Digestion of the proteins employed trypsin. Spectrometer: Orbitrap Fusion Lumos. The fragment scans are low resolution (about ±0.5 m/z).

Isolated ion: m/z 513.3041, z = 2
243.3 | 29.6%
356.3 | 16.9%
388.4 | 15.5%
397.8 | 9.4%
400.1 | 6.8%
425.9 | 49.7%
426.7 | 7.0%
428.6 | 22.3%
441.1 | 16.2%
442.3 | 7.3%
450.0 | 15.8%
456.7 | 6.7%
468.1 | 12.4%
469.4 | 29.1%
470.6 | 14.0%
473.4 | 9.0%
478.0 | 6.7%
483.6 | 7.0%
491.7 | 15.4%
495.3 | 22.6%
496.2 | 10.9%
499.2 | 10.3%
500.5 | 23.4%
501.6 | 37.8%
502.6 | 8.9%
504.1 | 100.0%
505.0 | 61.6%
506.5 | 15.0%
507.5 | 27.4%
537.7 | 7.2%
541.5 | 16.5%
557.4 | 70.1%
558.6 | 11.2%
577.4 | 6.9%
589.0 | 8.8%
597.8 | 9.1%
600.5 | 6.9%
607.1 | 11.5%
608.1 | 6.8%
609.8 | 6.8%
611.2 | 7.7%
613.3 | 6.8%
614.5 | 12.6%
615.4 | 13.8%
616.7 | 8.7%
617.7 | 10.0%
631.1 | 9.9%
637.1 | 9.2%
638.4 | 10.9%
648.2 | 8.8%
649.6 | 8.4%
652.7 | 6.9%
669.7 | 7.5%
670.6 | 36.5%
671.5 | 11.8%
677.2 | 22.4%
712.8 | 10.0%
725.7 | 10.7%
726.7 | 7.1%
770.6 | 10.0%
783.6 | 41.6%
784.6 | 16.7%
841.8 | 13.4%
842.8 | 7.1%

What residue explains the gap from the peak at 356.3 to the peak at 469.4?
Observed 113.1, residue mass 113.1, matched to leucine or isoleucine (L/I).

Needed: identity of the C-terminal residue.
It is arginine (R).

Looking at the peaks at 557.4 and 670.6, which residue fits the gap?
The difference is 113.2, which corresponds to leucine or isoleucine (L/I), residue mass 113.1.

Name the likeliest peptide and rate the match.
IELLDGLPR
Certainty: fairly confident
Not ruled out: none found

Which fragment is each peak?
* 243.3 = b2
* 356.3 = b3
* 469.4 = b4
* 504.1 = precursor-18^2+
* 557.4 = y5
* 558.6 = y5 isotope
* 670.6 = y6
* 671.5 = y6 isotope
* 783.6 = y7
* 784.6 = y7 isotope

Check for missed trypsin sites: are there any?
Zero missed sites.